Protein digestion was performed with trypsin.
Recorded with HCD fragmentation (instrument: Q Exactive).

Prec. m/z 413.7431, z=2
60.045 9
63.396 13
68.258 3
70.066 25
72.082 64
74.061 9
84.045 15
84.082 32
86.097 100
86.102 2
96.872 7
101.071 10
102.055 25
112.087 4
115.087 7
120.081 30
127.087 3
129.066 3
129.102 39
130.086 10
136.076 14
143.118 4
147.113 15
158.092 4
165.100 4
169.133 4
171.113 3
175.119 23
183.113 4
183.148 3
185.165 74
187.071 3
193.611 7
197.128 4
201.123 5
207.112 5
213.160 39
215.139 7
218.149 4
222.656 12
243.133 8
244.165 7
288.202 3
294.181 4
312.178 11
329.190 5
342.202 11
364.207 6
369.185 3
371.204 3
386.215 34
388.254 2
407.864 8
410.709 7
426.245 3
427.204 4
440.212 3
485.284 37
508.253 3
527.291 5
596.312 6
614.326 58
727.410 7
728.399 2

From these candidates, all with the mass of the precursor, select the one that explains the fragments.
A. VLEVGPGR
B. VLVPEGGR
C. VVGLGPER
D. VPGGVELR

Option A: VLEVGPGR. Matched b and y ions per candidate: 10 for A, 5 for B, 3 for C and 5 for D.

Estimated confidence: almost certain
Fragment assignments: 70.07 -> Imm-P | 72.08 -> Imm-V | 84.05 -> Imm-E-H2O | 86.10 -> Imm-L/I | 102.06 -> Imm-E | 112.09 -> Imm-R-NH3 | 158.09 -> y1-NH3 | 175.12 -> y1 | 185.17 -> a2 | 193.61 -> y4^2+ | 213.16 -> b2 | 215.14 -> internal-LE-CO | 243.13 -> internal-LE | 329.19 -> y3 | 342.20 -> b3 | 364.21 -> y7^2+ | 369.19 -> y4-NH3 | 386.22 -> y4 | 485.28 -> y5 | 596.31 -> y6-H2O | 614.33 -> y6 | 727.41 -> y7